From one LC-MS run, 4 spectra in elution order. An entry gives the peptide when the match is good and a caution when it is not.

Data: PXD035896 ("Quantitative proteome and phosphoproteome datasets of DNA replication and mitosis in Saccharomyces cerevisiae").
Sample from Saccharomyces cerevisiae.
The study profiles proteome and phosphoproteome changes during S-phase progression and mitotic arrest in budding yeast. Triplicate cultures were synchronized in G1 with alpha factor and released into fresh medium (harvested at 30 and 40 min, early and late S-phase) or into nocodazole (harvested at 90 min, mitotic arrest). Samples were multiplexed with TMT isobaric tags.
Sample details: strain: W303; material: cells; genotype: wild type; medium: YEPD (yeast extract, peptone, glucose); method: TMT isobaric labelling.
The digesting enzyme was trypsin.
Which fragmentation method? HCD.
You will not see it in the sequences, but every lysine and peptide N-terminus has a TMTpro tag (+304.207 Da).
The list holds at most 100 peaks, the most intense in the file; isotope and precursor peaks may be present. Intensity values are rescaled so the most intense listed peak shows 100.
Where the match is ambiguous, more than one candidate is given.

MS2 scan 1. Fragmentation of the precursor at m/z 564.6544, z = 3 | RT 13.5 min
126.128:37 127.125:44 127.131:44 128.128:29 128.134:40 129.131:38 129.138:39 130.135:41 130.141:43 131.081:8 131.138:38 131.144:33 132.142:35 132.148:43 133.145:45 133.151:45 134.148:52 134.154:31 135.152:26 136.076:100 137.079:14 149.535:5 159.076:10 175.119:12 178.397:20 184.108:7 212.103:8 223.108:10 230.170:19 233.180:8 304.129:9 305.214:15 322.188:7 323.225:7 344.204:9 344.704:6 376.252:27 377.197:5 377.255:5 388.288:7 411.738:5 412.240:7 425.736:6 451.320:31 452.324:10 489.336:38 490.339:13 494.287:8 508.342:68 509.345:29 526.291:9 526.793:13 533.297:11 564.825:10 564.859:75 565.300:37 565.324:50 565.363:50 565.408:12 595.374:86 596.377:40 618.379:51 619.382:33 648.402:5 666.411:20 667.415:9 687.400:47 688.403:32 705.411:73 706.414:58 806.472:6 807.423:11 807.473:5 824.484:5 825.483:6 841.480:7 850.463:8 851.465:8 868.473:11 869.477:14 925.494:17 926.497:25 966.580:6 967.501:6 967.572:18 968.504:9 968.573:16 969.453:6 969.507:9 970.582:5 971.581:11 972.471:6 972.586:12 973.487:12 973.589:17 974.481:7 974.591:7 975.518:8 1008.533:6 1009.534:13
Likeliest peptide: AIESYGTASGK [near certain, 99%]
Formula: C62[13C]14H124N14[15N]4O24; Mass error: +1.6 ppm; Share of listed intensity explained: 70%
Peak assignments:
m/z 451.320: y1 +K
m/z 508.342: y2 +G
m/z 595.374: y3 +S
m/z 666.411: y4 +A
m/z 824.484: y6 +GT
m/z 376.252: b1 +A
m/z 489.336: b2 +I
m/z 618.379: b3 +E
m/z 705.411: b4 +S
m/z 868.473: b5 +Y
m/z 925.494: b6 +G
m/z 648.402: y4-18
m/z 806.472: y6-18
m/z 687.400: b4-18
m/z 850.463: b5-18
m/z 1008.533: b7-18
m/z 131.081: internal-GT-28
m/z 159.076: internal-GT
m/z 136.076: imm(Y)
m/z 305.214: whole tag
m/z 126.128: tag reporter
m/z 127.125: tag reporter
m/z 127.131: tag reporter
m/z 128.128: tag reporter
m/z 128.134: tag reporter
m/z 129.131: tag reporter
m/z 129.138: tag reporter
m/z 130.135: tag reporter
m/z 130.141: tag reporter
m/z 131.138: tag reporter
m/z 131.144: tag reporter
m/z 132.142: tag reporter
m/z 132.148: tag reporter
m/z 133.145: tag reporter
m/z 133.151: tag reporter
m/z 134.148: tag reporter
m/z 134.154: tag reporter
m/z 135.152: tag reporter
m/z 137.079: imm(Y) M+1
m/z 377.255: b1 M+1
m/z 452.324: y1 M+1
m/z 490.339: b2 M+1
m/z 509.345: y2 M+1
m/z 596.377: y3 M+1
m/z 619.382: b3 M+1
m/z 667.415: y4 M+1
m/z 688.403: b4-18 M+1
m/z 706.414: b4 M+1
m/z 807.473: y6-18 M+1

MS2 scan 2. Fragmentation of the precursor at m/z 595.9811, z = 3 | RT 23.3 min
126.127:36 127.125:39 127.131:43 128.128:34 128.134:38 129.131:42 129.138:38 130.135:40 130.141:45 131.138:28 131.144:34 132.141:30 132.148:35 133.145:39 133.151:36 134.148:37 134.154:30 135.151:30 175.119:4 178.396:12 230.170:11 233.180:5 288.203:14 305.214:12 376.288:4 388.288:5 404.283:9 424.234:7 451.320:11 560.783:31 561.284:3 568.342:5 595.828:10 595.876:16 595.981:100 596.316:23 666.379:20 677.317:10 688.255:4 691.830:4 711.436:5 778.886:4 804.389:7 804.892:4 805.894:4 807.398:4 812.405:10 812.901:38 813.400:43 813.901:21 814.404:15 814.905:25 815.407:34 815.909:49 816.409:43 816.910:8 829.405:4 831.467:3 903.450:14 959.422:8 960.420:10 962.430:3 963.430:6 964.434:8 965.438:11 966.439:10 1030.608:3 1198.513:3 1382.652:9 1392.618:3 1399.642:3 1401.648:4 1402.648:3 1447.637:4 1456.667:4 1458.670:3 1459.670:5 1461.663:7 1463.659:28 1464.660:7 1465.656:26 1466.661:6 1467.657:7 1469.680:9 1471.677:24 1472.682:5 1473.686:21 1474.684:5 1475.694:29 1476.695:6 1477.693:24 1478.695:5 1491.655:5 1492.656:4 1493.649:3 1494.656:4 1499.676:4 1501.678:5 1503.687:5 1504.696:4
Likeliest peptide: VFDGSENPYK, carrying a sodium ion in place of a proton (+21.982 Da) at an undetermined site [toss-up, 40%]
Peak assignments:
m/z 451.320: y1 +K
m/z 711.436: y3 +PY
m/z 560.783: y7(2+)
m/z 1382.652: y9 +FD
m/z 691.830: y9(2+)
m/z 404.283: b1 +V
m/z 666.379: b3 +FD
m/z 376.288: a1
m/z 595.981: prec(3+)
m/z 305.214: whole tag
m/z 126.127: tag reporter
m/z 127.125: tag reporter
m/z 127.131: tag reporter
m/z 128.128: tag reporter
m/z 128.134: tag reporter
m/z 129.131: tag reporter
m/z 129.138: tag reporter
m/z 130.135: tag reporter
m/z 130.141: tag reporter
m/z 131.138: tag reporter
m/z 131.144: tag reporter
m/z 132.141: tag reporter
m/z 132.148: tag reporter
m/z 133.145: tag reporter
m/z 133.151: tag reporter
m/z 134.148: tag reporter
m/z 134.154: tag reporter
m/z 135.151: tag reporter
m/z 561.284: y7(2+) M+1
m/z 596.316: prec(3+) M+1

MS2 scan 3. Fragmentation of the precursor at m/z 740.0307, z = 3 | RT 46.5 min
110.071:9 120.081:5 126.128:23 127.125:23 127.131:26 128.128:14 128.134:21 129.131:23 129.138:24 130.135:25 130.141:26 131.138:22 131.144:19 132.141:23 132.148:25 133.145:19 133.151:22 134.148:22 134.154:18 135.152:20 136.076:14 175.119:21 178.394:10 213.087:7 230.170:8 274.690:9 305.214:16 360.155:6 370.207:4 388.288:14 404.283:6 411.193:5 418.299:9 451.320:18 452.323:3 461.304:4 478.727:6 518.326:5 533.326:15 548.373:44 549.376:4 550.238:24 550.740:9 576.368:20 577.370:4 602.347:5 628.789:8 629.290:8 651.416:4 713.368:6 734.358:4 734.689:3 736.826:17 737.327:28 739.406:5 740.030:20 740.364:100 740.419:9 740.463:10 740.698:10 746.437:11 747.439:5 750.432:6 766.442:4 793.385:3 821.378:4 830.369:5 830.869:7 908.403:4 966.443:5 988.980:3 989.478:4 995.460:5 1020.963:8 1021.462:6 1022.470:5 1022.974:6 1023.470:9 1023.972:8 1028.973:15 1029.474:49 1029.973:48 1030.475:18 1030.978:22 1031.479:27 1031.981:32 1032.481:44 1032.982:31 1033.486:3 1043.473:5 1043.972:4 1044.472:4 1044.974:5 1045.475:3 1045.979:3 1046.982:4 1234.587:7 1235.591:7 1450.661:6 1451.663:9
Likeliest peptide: no reliable match

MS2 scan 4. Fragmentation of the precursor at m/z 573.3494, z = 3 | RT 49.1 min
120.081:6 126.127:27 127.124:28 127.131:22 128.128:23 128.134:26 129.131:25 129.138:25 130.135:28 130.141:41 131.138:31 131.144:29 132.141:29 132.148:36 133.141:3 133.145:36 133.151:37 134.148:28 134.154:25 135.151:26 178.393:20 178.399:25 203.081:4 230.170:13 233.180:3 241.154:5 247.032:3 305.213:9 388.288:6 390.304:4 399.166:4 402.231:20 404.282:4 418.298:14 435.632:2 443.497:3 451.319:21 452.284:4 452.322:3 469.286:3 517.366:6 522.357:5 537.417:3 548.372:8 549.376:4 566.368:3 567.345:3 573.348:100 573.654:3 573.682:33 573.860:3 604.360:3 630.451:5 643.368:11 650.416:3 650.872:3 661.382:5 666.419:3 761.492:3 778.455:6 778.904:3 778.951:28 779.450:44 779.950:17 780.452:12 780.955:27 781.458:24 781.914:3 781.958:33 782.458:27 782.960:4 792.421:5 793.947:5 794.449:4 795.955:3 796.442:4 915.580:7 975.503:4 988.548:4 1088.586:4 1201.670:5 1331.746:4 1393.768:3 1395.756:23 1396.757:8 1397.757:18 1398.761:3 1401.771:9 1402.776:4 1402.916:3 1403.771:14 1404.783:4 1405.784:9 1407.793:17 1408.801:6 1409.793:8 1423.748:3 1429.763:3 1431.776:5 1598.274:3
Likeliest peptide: no confident match